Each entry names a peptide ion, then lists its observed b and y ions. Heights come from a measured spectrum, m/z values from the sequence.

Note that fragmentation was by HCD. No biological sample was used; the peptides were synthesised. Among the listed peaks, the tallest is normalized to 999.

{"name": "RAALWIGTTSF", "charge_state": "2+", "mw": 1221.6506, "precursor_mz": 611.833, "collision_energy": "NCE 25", "data": [[166.09,579,"y1"],[253.12,879,"y2"],[354.17,190,"y3"],[384.73,140,"b7^2+"],[412.27,200,"b4"],[435.25,100,"b8^2+"],[512.24,180,"y5"],[598.35,420,"b5"],[625.32,140,"y6"],[711.43,999,"b6"],[768.45,270,"b7"],[811.40,80,"y7"],[869.50,579,"b8"],[970.55,809,"b9"],[1057.58,380,"b10"]]}

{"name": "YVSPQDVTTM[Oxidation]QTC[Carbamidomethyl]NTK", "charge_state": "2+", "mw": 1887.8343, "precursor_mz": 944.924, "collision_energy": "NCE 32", "data": [[147.11,110,"y1"],[248.16,170,"y2"],[263.14,539,"b2"],[350.17,210,"b3"],[362.20,180,"y3"],[447.22,30,"b4"],[522.23,370,"y4"],[550.74,30,"y9^2+"],[575.28,30,"b5"],[623.28,380,"y5"],[690.31,110,"b6"],[721.82,30,"y12^2+"],[751.34,240,"y6"],[770.34,999,"y13^2+"],[789.38,60,"b7"],[813.86,210,"y14^2+"],[890.43,30,"b8"],[898.38,240,"y7"],[999.42,420,"y8"],[1100.47,819,"y9"],[1199.54,220,"y10"],[1314.57,440,"y11"],[1442.62,100,"y12"],[1539.68,140,"y13"],[1626.71,70,"y14"]]}

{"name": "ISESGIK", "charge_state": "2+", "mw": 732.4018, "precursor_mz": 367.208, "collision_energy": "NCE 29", "data": [[147.11,150,"y1"],[201.12,80,"b2"],[260.20,60,"y2"],[317.22,70,"y3"],[404.25,220,"y4"],[474.22,40,"b5"],[533.29,150,"y5"],[620.33,999,"y6"]]}

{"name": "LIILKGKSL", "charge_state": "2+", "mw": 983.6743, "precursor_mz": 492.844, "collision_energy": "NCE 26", "data": [[132.10,40,"y1"],[219.13,110,"y2"],[227.18,609,"b2"],[323.22,20,"y6^2+"],[340.26,200,"b3"],[347.23,20,"y3"],[379.76,549,"y7^2+"],[404.25,150,"y4"],[427.30,100,"b8^2+"],[436.30,290,"y8^2+"],[453.34,40,"b4"],[532.35,260,"y5"],[581.44,10,"b5"],[638.46,20,"b6"],[645.43,420,"y6"],[758.51,999,"y7"],[766.55,80,"b7"],[853.59,20,"b8"],[871.60,90,"y8"]]}

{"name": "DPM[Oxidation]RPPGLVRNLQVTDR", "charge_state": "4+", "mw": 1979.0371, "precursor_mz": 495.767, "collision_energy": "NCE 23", "data": [[175.12,48,"y1"],[213.09,71,"b2"],[258.62,48,"b4^2+"],[307.14,48,"b5^2+"],[391.19,95,"y3"],[440.72,24,"b8^2+"],[488.95,143,"y13^3+"],[490.26,214,"y4"],[497.60,95,"b13^3+"],[501.28,48,"y8^2+"],[516.22,48,"b4"],[540.98,404,"y14^3+"],[550.81,119,"y9^2+"],[564.31,48,"b15^3+"],[589.99,999,"y15^3+"],[607.35,71,"y10^2+"],[622.34,166,"y16^3+"],[635.86,143,"y11^2+"],[681.87,24,"b12^2+"],[684.39,119,"y12^2+"],[732.92,48,"y13^2+"],[745.90,48,"b13^2+"]]}

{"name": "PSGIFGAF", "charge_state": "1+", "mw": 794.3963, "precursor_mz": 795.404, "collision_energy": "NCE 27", "data": [[185.09,70,"b2"],[237.12,140,"y2"],[242.11,470,"b3"],[355.20,999,"b4"],[441.21,370,"y4"],[502.27,799,"b5"],[559.29,200,"b6"],[611.32,90,"y6"],[630.32,959,"b7"]]}

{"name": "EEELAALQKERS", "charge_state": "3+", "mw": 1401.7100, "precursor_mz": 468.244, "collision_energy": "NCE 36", "data": [[106.05,10,"y1"],[259.09,110,"b2"],[260.15,10,"y4^2+"],[262.15,160,"y2"],[324.18,70,"y5^2+"],[380.72,340,"y6^2+"],[388.14,20,"b3"],[391.19,290,"y3"],[416.24,500,"y7^2+"],[451.76,769,"y8^2+"],[508.30,220,"y9^2+"],[519.29,749,"y4"],[572.82,80,"y10^2+"],[647.35,999,"y5"],[649.34,30,"b11^2+"],[760.43,599,"y6"],[831.47,529,"y7"],[902.51,450,"y8"],[1015.59,40,"y9"]]}

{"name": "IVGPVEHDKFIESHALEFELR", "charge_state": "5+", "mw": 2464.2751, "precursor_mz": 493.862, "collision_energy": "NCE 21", "data": [[213.16,999,"b2"],[282.66,100,"y4^2+"],[288.20,300,"y2"],[417.25,300,"y3"],[488.27,200,"b9^2+"],[551.29,100,"y9^2+"],[553.95,300,"b15^3+"],[615.81,200,"y10^2+"],[618.34,100,"b11^2+"],[624.32,200,"y15^3+"],[634.66,200,"b17^3+"],[667.33,300,"y16^3+"],[672.35,100,"y11^2+"],[693.36,599,"y5"],[700.36,500,"y17^3+"],[732.71,400,"y18^3+"],[751.71,799,"y19^3+"]]}

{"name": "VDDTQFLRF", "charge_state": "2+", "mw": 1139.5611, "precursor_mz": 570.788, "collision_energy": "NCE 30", "data": [[215.10,519,"b2"],[322.19,380,"y2"],[330.13,220,"b3"],[431.18,120,"b4"],[435.27,390,"y3"],[582.34,669,"y4"],[706.30,50,"b6"],[710.40,490,"y5"],[811.45,589,"y6"],[926.47,999,"y7"],[1041.50,909,"y8"]]}

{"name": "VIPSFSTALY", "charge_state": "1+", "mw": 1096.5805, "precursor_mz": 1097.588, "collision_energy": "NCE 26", "data": [[213.16,20,"b2"],[295.17,10,"y2"],[467.25,10,"y4"],[544.31,50,"b5"],[554.28,20,"y5"],[631.34,60,"b6"],[701.35,30,"y6"],[732.39,80,"b7"],[803.43,629,"b8"],[885.44,999,"y8"],[916.51,360,"b9"],[998.52,20,"y9"]]}

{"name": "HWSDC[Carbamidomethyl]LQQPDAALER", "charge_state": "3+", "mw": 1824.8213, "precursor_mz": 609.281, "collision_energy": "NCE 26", "data": [[175.12,30,"y1"],[304.16,20,"y2"],[324.15,30,"b2"],[343.62,80,"b5^2+"],[386.20,310,"y7^2+"],[400.16,130,"b6^2+"],[417.25,40,"y3"],[464.19,60,"b7^2+"],[488.28,60,"y4"],[526.20,50,"b4"],[528.22,80,"b8^2+"],[559.32,140,"y5"],[674.35,80,"y6"],[686.24,420,"b5"],[771.40,999,"y7"],[799.32,280,"b6"],[899.46,180,"y8"],[927.38,180,"b7"],[1027.52,30,"y9"],[1055.44,120,"b8"]]}

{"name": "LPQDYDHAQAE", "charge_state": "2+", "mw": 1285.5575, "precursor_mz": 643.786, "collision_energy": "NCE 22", "data": [[148.06,40,"y1"],[211.14,80,"b2"],[219.10,130,"y2"],[339.20,20,"b3"],[347.16,50,"y3"],[418.19,30,"y4"],[454.23,50,"b4"],[534.74,559,"b9^2+"],[538.72,120,"y9^2+"],[555.25,40,"y5"],[570.26,729,"b10^2+"],[587.24,999,"y10^2+"],[617.29,30,"b5"],[670.28,30,"y6"],[732.32,30,"b6"],[833.34,40,"y7"],[869.38,70,"b7"],[940.42,130,"b8"],[948.37,80,"y8"],[1068.47,100,"b9"],[1076.43,130,"y9"],[1139.51,50,"b10"],[1173.48,60,"y10"]]}

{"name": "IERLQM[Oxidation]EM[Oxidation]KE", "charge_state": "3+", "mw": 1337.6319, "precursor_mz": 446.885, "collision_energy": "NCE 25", "data": [[148.06,50,"y1"],[243.13,60,"b2"],[276.16,30,"y2"],[320.69,60,"b5^2+"],[350.14,20,"y5^2+"],[394.21,20,"b6^2+"],[399.24,20,"b3"],[423.19,40,"y3"],[458.73,10,"b7^2+"],[470.71,10,"y7^2+"],[512.32,30,"b4"],[532.25,20,"b8^2+"],[548.76,270,"y8^2+"],[552.23,40,"y4"],[613.28,999,"y9^2+"],[640.38,40,"b5"],[699.27,70,"y5"]]}

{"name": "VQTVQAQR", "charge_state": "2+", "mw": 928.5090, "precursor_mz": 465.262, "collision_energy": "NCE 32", "data": [[175.12,50,"y1"],[228.13,210,"b2"],[303.18,30,"y2"],[329.18,90,"b3"],[374.21,130,"y3"],[502.27,190,"y4"],[601.34,200,"y5"],[702.39,999,"y6"],[830.45,80,"y7"]]}